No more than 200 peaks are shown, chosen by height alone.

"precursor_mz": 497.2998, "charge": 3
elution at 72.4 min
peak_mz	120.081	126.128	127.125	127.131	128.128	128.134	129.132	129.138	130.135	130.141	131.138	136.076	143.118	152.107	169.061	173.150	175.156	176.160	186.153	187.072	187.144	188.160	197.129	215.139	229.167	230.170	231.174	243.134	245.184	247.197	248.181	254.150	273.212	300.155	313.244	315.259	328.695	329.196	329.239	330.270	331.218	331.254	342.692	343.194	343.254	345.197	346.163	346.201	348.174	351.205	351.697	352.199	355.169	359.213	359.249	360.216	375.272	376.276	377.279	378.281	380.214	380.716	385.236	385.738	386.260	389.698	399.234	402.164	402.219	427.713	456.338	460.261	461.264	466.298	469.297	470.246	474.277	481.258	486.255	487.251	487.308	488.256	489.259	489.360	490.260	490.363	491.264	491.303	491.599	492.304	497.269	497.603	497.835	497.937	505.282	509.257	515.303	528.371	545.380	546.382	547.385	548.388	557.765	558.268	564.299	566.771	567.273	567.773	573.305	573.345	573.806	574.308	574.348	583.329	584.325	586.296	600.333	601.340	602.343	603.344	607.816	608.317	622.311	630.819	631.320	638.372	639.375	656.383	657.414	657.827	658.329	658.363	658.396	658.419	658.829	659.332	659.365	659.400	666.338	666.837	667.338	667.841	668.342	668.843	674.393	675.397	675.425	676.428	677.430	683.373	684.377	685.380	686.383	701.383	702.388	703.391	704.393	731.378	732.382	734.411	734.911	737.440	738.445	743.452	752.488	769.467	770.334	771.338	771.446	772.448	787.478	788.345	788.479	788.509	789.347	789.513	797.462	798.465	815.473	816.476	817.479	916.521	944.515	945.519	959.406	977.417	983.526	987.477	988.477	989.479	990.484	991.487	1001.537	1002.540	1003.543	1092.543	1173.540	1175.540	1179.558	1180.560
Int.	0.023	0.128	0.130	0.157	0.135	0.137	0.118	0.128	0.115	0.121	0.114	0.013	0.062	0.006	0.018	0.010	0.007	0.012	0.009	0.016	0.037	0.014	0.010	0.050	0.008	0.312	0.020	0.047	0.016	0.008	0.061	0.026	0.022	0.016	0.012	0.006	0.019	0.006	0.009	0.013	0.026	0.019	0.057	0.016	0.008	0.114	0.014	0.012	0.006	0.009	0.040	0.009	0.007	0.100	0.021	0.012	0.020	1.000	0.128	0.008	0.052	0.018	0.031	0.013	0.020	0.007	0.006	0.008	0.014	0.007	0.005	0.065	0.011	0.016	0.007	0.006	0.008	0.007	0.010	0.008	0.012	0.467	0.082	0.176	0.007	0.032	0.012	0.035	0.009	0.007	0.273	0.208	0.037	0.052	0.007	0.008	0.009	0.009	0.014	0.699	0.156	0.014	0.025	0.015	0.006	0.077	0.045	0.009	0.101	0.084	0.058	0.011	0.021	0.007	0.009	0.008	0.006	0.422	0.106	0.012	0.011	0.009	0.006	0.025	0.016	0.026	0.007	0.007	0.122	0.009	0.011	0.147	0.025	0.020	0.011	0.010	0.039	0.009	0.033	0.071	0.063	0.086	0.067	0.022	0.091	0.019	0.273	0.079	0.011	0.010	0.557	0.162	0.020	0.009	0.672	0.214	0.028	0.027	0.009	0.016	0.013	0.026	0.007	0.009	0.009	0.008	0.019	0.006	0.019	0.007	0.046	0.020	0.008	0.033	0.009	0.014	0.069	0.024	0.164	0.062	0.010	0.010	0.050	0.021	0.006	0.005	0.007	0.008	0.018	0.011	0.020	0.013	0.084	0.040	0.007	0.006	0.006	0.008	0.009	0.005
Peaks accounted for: 376.276 is y1, 546.382 is y3, 702.388 is b4, 684.377 is b4-H2O, 488.256 is b2, 601.340 is b3, 230.170 is cleaved tag, 675.425 is y4, 703.391 is b4 13C, 489.360 is y2, 815.473 is b5, 685.380 is b4-H2O 13C, 127.131 is reporter ion, 547.385 is y3 13C, 128.134 is reporter ion, 128.128 is reporter ion, 127.125 is reporter ion, 377.279 is y1 13C, 126.128 is reporter ion, 129.138 is reporter ion, 657.414 is y4-H2O, 130.141 is reporter ion, 129.132 is reporter ion, 130.135 is reporter ion, 131.138 is reporter ion, 602.343 is b3 13C, 359.213 is b1, 674.393 is a4, 1001.537 is b7, 573.345 is a3, 489.259 is b2 13C, 676.428 is y4 13C, 797.462 is b5-H2O, 460.261 is a2, 816.476 is b5 13C, 215.139 is internal LT, 944.515 is b6, 243.134 is internal EL, 787.478 is a5, 1002.540 is b7 13C, 187.144 is internal LT-CO, 491.303 is parent-H2O³⁺, 788.509 is y5, 490.363 is y2 13C, 704.393 is b4 13C2, 331.218 is a1, 658.396 is y4-NH3, 798.465 is b5-H2O 13C, 359.249 is y1-NH3, 945.519 is b6 13C, 574.348 is a3 13C, 231.174 is cleaved tag 13C, 686.383 is b4-H2O 13C2, 675.397 is a4 13C, 169.061 is internal EG-H2O, 187.072 is internal EG, 300.155 is internal LEG, 245.184 is y2²⁺, 548.388 is y3 13C2, 789.513 is y5 13C, 603.344 is b3 13C2, 360.216 is b1 13C, 461.264 is a2 13C, 677.430 is y4 13C2, 916.521 is a6, 817.479 is b5 13C2, 197.129 is internal LT-H2O, 528.371 is y3-H2O, 788.479 is a5 13C, 378.281 is y1 13C2, 1003.543 is b7 13C2, 583.329 is b3-H2O, 983.526 is b7-H2O, 490.260 is b2 13C2, 470.246 is b2-H2O
Match: (tmt)-EELTLEGIK(tmt) - 99%
Formula: C61[13C]8H118N12[15N]2O21 | Calculated mass: 1488.8805 Da | Explained intensity: 74% | Measured neutral mass: 1488.878 Da | Order not shown by the fragments: none

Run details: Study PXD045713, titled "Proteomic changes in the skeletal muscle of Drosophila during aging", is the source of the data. Sample: Drosophila melanogaster. Proteolytic enzyme: trypsin. Measured on Orbitrap Fusion (HCD).